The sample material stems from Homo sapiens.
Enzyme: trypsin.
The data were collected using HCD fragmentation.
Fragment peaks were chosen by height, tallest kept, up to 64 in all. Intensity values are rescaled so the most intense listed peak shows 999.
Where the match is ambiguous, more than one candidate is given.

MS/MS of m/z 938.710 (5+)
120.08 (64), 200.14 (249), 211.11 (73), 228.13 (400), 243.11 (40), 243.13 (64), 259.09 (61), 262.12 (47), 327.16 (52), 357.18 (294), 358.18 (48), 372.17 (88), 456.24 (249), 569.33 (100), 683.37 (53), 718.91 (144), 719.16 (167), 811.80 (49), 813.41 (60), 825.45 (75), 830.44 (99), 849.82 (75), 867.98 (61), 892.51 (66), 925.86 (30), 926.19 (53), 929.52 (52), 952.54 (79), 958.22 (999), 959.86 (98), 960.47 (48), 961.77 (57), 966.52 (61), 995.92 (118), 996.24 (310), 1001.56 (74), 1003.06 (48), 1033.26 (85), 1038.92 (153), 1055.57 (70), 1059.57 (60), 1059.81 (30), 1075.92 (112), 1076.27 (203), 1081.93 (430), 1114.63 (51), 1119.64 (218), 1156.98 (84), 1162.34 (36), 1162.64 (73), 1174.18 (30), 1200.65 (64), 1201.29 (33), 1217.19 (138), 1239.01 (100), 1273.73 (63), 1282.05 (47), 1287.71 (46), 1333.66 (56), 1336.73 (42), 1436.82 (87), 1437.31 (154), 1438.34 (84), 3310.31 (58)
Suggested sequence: NLEVLNFFNNQIEELPTQISSLQKLKHLNLGMNRLNTLPR 90%
Modified residues: none
Molecular formula: C208H342N60O61S
Calculated mass: 4688.5225 Da
Backbone bonds with an ion: 16 of 39
Protein: Ras suppressor protein 1 (RSU1, Q15404)
Residues: 64-103
Neutral mass: 4688.514 Da
Matched peaks: 958.22 is y25³⁺, 1081.93 is y28³⁺, 228.13 is b2, 357.18 is b3, 200.14 is a2, 456.24 is b4, 1119.64 is y29³⁺, 1038.92 is y27³⁺, 1217.19 is y21²⁺, 995.92 is y26³⁺, 569.33 is b5, 830.44 is b7, 372.17 is internal IEE, 1436.82 is y25²⁺, 211.11 is b2-NH3, 120.08 is imm F, 243.13 is internal LE, 1273.73 is y22²⁺, 259.09 is internal EE, 813.41 is b7-NH3, 1333.66 is b11, 683.37 is b6, 327.16 is internal PTQ, 1114.63 is y9, 811.80 is y21³⁺, 960.47 is b8-NH3, 262.12 is internal NF, 243.11 is internal NQ, 1162.34 is y30³⁺, 925.86 is y24³⁺